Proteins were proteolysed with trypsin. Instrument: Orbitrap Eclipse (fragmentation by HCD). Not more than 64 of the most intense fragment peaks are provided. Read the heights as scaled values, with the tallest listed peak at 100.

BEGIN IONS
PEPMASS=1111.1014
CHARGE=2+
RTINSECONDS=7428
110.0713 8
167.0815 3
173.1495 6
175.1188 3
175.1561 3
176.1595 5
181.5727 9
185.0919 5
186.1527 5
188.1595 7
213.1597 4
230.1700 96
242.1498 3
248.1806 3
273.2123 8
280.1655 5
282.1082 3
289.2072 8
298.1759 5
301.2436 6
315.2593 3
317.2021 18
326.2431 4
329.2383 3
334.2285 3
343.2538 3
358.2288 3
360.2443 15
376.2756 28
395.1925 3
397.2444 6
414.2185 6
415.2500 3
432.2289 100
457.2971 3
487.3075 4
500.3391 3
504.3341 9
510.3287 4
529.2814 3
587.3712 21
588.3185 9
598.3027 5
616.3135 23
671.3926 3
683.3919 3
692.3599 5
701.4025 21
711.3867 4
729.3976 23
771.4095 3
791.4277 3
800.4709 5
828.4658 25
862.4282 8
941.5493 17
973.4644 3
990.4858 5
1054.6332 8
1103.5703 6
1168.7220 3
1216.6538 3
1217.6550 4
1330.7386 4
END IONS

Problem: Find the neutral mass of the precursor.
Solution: The expression (m/z − 1.00728) × 2 evaluates to 2220.188 Da.

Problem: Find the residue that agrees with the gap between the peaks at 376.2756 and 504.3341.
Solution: With a residue mass of 128.0586, glutamine (Q) matches the gap of 128.0585.

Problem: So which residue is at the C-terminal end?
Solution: K = lysine.

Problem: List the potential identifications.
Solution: (tmt)-SDPSIVLLLQC(cam)DM(ox)QK(tmt)
ID confidence: secure
Other candidates: nothing close

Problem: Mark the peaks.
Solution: [(167.08, "internal PS-18"), (185.09, "internal PS"), (213.16, "internal IV"), (230.17, "intact tag"), (242.15, "internal LQ"), (280.17, "internal PSI-18"), (289.21, "a1"), (298.18, "internal PSI"), (317.20, "b1"), (326.24, "internal IVL"), (376.28, "y1"), (397.24, "internal PSIV"), (414.22, "b2-18"), (432.23, "b2"), (487.31, "y2-17"), (504.33, "y2"), (510.33, "internal PSIVL"), (529.28, "b3"), (587.37, "y3-64"), (588.32, "a4"), (598.30, "b4-18"), (616.31, "b4"), (701.40, "a5"), (711.39, "b5-18"), (729.40, "b5"), (800.47, "a6"), (828.47, "b6"), (862.43, "y5-64"), (941.55, "b7"), (990.49, "y6-64"), (1054.63, "b8"), (1103.57, "y7-64"), (1216.65, "y8-64"), (1217.66, "y8-64 isotope")]

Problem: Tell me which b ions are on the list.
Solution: b1, b2, b3, b4, b5, b6, b7 and b8.